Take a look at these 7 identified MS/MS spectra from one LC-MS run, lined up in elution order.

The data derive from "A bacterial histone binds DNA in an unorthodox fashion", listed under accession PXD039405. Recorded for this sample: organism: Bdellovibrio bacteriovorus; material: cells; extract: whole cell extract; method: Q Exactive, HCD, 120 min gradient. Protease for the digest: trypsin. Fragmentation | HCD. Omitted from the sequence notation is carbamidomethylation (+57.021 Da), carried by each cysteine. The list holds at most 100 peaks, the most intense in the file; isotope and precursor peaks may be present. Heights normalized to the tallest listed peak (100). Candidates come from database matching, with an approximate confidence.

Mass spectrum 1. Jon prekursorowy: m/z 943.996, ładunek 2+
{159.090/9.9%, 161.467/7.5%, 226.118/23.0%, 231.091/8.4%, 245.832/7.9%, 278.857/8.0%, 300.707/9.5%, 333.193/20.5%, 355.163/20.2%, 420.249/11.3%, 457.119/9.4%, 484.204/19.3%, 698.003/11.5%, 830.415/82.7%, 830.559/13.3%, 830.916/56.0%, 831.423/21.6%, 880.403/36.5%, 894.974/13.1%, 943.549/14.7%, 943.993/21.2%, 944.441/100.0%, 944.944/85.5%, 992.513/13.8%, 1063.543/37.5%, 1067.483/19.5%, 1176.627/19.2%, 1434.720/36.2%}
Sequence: VKPQEELATTTEVQWK (prob. 90%)
Mods: none
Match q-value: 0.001
Protein: FecR protein domain-containing protein (B9G79_07185, A0A1Z3N7B9)
Peak labels: 159.090 imm. W; 226.118 int. PQ; 333.193 y2; 355.163 int. PQE; 484.204 int. PQEE; 830.415 y14 2+; 830.916 y14 2+ isotope; 831.423 y14 2+ 2nd isotope; 943.993 precursor 2+; 992.513 y8; 1063.543 y9; 1176.627 y10; 1434.720 y12

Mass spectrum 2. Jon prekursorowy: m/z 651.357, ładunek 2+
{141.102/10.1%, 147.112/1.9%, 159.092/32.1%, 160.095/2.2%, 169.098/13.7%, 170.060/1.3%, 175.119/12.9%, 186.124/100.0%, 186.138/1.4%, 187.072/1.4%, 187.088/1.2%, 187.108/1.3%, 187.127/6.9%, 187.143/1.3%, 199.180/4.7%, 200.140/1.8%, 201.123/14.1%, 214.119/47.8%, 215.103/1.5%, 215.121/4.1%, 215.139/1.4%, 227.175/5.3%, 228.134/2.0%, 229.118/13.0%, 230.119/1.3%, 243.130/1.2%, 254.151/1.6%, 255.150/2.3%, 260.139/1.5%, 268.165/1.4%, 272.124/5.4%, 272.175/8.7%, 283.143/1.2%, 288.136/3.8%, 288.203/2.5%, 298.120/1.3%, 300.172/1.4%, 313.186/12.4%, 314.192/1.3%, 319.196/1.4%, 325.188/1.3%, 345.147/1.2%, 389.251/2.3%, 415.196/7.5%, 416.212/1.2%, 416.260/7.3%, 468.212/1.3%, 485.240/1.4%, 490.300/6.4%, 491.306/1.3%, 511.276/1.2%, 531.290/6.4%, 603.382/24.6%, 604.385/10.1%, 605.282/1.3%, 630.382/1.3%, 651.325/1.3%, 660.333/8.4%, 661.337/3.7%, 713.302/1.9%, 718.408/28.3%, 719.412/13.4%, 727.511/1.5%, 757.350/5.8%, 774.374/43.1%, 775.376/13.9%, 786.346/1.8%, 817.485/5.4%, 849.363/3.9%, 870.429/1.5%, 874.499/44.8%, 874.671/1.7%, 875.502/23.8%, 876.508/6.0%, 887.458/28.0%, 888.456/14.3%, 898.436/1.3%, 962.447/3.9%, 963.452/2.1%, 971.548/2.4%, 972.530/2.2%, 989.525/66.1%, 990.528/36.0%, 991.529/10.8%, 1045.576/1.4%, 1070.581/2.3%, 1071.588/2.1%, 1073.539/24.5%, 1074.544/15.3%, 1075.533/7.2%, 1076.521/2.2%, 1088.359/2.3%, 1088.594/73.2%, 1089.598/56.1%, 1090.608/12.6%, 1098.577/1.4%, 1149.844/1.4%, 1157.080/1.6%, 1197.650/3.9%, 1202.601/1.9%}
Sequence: NVVDGVDITTIR (prob. 99%)
Mods: none
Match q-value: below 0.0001
Protein: Motility protein A (motA, Q6URI1)
Peak labels: 175.119 y1; 186.124 a2; 187.108 int. VD-CO; 187.143 int. IT-CO; 214.119 b2; 215.103 int. VD; 215.121 b2 isotope; 215.139 int. IT; 272.124 int. VDG; 288.203 y2; 313.186 b3; 314.192 b3 isotope; 389.251 y3; 468.212 b5-NH3; 485.240 b5; 490.300 y4; 491.306 y4 isotope; 603.382 y5; 604.385 y5 isotope; 718.408 y6; 719.412 y6 isotope; 817.485 y7; 874.499 y8; 875.502 y8 isotope; 876.508 y8 2nd isotope; 989.525 y9; 990.528 y9 isotope; 991.529 y9 2nd isotope; 1070.581 y10-H2O; 1071.588 y10-H2O isotope; 1088.594 y10; 1089.598 y10 isotope; 1090.608 y10 2nd isotope
Likely co-fragmented peptide: VEWLNEDQLR/2 at m/z 651.33, with 229.118 b2; 415.196 b3; 416.260 y3; 531.290 y4; 660.333 y5; 774.374 y6; 887.458 y7; 1073.539 y8

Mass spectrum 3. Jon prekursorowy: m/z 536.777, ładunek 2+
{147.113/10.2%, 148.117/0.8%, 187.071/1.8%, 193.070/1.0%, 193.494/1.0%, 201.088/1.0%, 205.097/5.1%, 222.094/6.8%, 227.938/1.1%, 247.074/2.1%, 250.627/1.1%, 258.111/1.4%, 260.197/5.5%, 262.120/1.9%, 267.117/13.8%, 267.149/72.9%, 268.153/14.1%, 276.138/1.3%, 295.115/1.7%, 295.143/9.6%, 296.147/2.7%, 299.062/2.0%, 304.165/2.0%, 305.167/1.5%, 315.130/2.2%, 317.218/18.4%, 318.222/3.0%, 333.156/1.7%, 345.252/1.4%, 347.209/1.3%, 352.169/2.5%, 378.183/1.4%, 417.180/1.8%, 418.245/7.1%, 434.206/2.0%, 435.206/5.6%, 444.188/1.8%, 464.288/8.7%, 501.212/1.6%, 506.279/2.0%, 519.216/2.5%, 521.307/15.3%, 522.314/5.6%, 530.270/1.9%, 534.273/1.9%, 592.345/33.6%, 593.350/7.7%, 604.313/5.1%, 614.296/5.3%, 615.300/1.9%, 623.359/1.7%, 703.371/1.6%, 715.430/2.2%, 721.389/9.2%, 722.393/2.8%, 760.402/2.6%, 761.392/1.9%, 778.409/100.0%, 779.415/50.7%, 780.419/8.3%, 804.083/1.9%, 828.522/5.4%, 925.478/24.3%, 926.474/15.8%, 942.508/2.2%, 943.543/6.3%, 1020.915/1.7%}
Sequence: FFGEAGFGLK (prob. 99%)
Mods: none
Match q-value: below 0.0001
Peak labels: 147.113 y1; 148.117 y1 isotope; 187.071 int. GE; 201.088 int. EA; 205.097 int. FG; 258.111 int. GEA; 260.197 y2; 262.120 int. GFG; 267.149 a2; 268.153 a2 isotope; 295.143 b2; 296.147 b2 isotope; 315.130 int. GEAG; 317.218 y3; 318.222 y3 isotope; 333.156 int. AGFG; 352.169 b3; 464.288 y4; 521.307 y5; 522.314 y5 isotope; 592.345 y6; 593.350 y6 isotope; 703.371 y7-H2O; 721.389 y7; 722.393 y7 isotope; 760.402 y8-H2O; 761.392 y8-NH3; 778.409 y8; 779.415 y8 isotope; 780.419 y8 2nd isotope; 925.478 y9; 926.474 y9 isotope

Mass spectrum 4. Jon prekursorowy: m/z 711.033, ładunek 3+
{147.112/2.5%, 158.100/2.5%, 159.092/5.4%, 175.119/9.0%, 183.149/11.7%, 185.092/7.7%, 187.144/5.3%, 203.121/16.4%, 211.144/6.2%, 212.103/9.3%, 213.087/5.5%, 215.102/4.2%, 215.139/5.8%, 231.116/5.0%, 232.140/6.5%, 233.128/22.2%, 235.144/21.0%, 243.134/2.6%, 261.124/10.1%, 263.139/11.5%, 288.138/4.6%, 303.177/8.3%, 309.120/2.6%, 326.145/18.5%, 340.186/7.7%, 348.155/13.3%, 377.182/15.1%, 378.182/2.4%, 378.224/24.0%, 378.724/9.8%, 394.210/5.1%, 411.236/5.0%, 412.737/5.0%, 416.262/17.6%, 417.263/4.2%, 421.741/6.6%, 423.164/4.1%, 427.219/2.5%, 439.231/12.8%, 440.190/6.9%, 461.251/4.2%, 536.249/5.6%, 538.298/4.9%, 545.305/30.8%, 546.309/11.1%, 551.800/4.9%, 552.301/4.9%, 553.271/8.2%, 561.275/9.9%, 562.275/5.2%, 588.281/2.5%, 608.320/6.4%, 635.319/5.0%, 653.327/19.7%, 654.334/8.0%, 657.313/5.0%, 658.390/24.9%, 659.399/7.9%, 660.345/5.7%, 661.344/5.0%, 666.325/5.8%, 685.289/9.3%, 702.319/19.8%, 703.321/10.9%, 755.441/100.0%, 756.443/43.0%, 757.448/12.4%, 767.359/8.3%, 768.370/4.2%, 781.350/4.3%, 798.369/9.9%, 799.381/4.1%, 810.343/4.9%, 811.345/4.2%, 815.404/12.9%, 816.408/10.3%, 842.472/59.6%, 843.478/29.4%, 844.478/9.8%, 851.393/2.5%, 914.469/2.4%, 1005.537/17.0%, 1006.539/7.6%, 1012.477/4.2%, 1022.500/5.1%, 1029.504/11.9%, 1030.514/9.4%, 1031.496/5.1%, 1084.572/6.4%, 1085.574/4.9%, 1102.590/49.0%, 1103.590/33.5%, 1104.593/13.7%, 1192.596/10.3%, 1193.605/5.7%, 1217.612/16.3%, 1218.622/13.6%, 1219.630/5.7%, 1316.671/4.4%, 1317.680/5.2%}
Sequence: YVNPNNIVDPYSPLELAGR (prob. 99%)
Mods: none
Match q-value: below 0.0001
Protein: cytochrome-c oxidase (B9G79_06255, A0A1Z3N6X3)
Peak labels: 175.119 y1; 183.149 int. PL-CO; 185.092 int. SP; 211.144 int. PL; 212.103 int. NP; 213.087 int. DP; 215.102 int. VD; 215.139 int. LE-CO; 232.140 y2; 233.128 int. PY-CO; 235.144 a2; 243.134 int. LE; 261.124 int. PY; 263.139 b2; 303.177 y3; 326.145 int. NPN; 340.186 int. PLE; 348.155 int. PYS; 377.182 b3; 378.182 b3 isotope; 378.224 y7 2+; 378.724 y7 2+ isotope; 412.737 y8-H2O 2+; 416.262 y4; 417.263 y4 isotope; 421.741 y8 2+; 427.219 int. SPLE; 439.231 int. PNNI; 440.190 int. NPNN; 538.298 int. PNNIV; 545.305 y5; 546.309 y5 isotope; 551.800 y10 2+; 552.301 y10 2+ isotope; 588.281 b5; 653.327 int. PNNIVD; 654.334 int. PNNIVD isotope; 658.390 y6; 659.399 y6 isotope; 685.289 b6-NH3; 702.319 b6; 703.321 b6 isotope; 755.441 y7; 756.443 y7 isotope; 757.448 y7 2nd isotope; 815.404 b7; 816.408 b7 isotope; 842.472 y8; 843.478 y8 isotope; 844.478 y8 2nd isotope; 914.469 b8; 1005.537 y9; 1006.539 y9 isotope; 1012.477 b9-NH3; 1029.504 b9; 1030.514 b9 isotope; 1084.572 y10-H2O; 1085.574 y10-H2O isotope; 1102.590 y10; 1103.590 y10 isotope; 1104.593 y10 2nd isotope; 1217.612 y11; 1218.622 y11 isotope; 1219.630 y11 2nd isotope; 1316.671 y12; 1317.680 y12 isotope

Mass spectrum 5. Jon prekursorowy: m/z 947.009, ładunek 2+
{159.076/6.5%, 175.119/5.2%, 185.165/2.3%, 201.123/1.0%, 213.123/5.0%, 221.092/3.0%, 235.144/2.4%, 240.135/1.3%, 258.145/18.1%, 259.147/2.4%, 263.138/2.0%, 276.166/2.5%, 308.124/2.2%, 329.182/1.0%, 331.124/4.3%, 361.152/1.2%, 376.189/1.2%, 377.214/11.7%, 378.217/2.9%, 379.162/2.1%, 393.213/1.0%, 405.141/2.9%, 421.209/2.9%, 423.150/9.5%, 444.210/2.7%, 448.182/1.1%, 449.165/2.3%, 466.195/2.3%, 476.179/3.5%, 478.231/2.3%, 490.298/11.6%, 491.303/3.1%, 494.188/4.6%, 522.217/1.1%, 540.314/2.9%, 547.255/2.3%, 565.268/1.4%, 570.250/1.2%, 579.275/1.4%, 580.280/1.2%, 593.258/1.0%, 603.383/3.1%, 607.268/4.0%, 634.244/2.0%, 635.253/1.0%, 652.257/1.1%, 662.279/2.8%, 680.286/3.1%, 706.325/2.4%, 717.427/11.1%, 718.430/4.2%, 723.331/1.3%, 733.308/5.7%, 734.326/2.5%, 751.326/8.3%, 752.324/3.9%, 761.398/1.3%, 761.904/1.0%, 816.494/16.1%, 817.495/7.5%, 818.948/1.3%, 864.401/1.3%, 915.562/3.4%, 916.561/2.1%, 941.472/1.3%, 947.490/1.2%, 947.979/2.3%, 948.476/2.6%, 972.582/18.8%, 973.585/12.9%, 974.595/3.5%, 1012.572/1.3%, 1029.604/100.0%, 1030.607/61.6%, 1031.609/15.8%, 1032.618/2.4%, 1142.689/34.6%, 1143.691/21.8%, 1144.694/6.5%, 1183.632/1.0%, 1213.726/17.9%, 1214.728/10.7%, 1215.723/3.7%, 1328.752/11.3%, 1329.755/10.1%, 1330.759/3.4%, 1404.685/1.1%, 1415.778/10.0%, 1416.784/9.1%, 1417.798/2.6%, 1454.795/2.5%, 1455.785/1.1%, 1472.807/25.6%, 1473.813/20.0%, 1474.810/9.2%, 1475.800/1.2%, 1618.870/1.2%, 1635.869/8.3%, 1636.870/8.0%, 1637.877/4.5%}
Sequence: SAVYGSDAIGGVVNIITTR (prob. 99%)
Mods: none
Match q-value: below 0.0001
Protein: Vitamin B12 transporter BtuB (btuB, Q8X714)
Peak labels: 159.076 b2; 175.119 y1; 221.092 int. YG; 235.144 int. VY-CO; 240.135 b3-H2O; 258.145 b3; 259.147 b3 isotope; 263.138 int. VY; 276.166 y2; 308.124 int. YGS; 331.124 int. GSDA; 377.214 y3; 378.217 y3 isotope; 393.213 a4; 421.209 b4; 423.150 int. YGSD; 478.231 b5; 490.298 y4; 491.303 y4 isotope; 547.255 b6-H2O; 603.383 y5; 662.279 b7-H2O; 680.286 b7; 717.427 y6; 718.430 y6 isotope; 723.331 a8; 733.308 b8-H2O; 751.326 b8; 752.324 b8 isotope; 816.494 y7; 817.495 y7 isotope; 864.401 b9; 915.562 y8; 916.561 y8 isotope; 972.582 y9; 973.585 y9 isotope; 974.595 y9 2nd isotope; 1012.572 y10-NH3; 1029.604 y10; 1030.607 y10 isotope; 1031.609 y10 2nd isotope; 1032.618 y10 3rd isotope; 1142.689 y11; 1143.691 y11 isotope; 1144.694 y11 2nd isotope; 1213.726 y12; 1214.728 y12 isotope; 1215.723 y12 2nd isotope; 1328.752 y13; 1329.755 y13 isotope; 1330.759 y13 2nd isotope; 1415.778 y14; 1416.784 y14 isotope; 1417.798 y14 2nd isotope; 1454.795 y15-H2O; 1472.807 y15; 1473.813 y15 isotope; 1474.810 y15 2nd isotope; 1635.869 y16; 1636.870 y16 isotope; 1637.877 y16 2nd isotope

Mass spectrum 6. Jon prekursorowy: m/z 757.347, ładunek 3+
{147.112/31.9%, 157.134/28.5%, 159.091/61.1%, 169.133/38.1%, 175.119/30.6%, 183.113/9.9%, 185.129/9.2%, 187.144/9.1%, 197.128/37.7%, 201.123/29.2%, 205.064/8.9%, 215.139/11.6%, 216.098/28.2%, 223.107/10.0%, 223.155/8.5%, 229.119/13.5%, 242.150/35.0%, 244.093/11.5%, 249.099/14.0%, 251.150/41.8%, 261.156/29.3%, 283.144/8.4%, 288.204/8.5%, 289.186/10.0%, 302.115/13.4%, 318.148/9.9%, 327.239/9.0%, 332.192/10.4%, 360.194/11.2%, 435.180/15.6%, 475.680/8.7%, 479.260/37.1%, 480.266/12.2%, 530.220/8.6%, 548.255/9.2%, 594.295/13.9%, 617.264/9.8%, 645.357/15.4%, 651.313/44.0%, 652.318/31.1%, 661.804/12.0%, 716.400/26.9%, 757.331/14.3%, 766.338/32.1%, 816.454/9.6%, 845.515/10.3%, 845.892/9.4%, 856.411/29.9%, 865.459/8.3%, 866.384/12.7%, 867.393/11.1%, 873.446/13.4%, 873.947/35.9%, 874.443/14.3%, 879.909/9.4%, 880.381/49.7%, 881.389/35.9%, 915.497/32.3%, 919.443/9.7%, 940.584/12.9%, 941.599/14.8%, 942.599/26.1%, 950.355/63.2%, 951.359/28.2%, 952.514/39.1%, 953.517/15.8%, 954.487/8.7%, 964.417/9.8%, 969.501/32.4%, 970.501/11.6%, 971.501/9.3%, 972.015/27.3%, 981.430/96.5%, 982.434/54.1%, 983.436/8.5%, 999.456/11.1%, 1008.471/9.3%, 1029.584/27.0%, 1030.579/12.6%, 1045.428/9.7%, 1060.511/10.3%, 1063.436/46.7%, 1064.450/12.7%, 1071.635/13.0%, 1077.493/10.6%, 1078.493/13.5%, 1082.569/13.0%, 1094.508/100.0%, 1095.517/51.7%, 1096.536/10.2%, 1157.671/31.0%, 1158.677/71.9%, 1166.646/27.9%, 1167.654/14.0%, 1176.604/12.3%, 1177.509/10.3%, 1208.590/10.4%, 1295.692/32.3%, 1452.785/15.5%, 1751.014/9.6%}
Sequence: LDWDSEGM[Oxidation]LLLTNDGDFANK (prob. 85%); alternatively LDWDSEGM[Oxidation]LILTNDGDFANK (prob. 10%)
Leucine and isoleucine cannot be told apart here.
Mods: oxidation on M8
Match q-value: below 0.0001
Peak labels for the first candidate: 147.112 y1; 159.091 imm. W; 201.123 a2; 229.119 b2; 261.156 y2; 318.148 int. GM[Oxidation]L; 332.192 y3; 479.260 y4; 480.266 y4 isotope; 530.220 b4; 594.295 y5; 617.264 b5; 651.313 y6; 652.318 y6 isotope; 766.338 y7; 880.381 y8; 881.389 y8 isotope; 950.355 b8; 951.359 b8 isotope; 964.417 y9-NH3; 981.430 y9; 982.434 y9 isotope; 983.436 y9 2nd isotope; 1045.428 b9-H2O; 1063.436 b9; 1077.493 y10-NH3; 1078.493 y10-NH3 isotope; 1094.508 y10; 1095.517 y10 isotope

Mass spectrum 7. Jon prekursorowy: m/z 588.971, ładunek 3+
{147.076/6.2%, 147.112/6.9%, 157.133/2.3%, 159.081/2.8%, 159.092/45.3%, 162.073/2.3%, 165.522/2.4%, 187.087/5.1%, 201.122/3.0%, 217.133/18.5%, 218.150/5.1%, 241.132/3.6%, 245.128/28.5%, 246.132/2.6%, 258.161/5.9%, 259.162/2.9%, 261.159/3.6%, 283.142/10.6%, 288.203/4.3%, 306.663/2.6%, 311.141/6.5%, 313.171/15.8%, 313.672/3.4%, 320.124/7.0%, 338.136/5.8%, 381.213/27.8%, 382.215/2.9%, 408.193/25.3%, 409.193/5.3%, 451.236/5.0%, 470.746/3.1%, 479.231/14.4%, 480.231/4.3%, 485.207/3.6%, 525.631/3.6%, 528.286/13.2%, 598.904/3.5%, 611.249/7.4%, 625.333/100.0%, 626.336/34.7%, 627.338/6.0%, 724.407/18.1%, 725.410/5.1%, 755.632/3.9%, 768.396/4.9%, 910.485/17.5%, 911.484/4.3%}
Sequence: SSYFLSGIWVPFYAK (prob. 99%)
Mods: none
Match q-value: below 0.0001
Protein: Outer membrane beta-barrel domain-containing protein (B9G79_11445, A0A1Z3N9L3)
Peak labels: 147.076 a2; 147.112 y1; 159.092 imm. W; 201.122 y2-NH3; 217.133 int. PF-CO; 218.150 y2; 245.128 int. PF; 246.132 int. PF isotope; 261.159 int. FL; 283.142 int. YF-CO; 311.141 int. YF; 313.171 y5 2+; 313.672 y5 2+ isotope; 320.124 b3-H2O; 338.136 b3; 381.213 y3; 382.215 y3 isotope; 408.193 int. PFY; 409.193 int. PFY isotope; 479.231 int. PFYA; 480.231 int. PFYA isotope; 485.207 b4; 528.286 y4; 625.333 y5; 626.336 y5 isotope; 627.338 y5 2nd isotope; 724.407 y6; 725.410 y6 isotope; 910.485 y7; 911.484 y7 isotope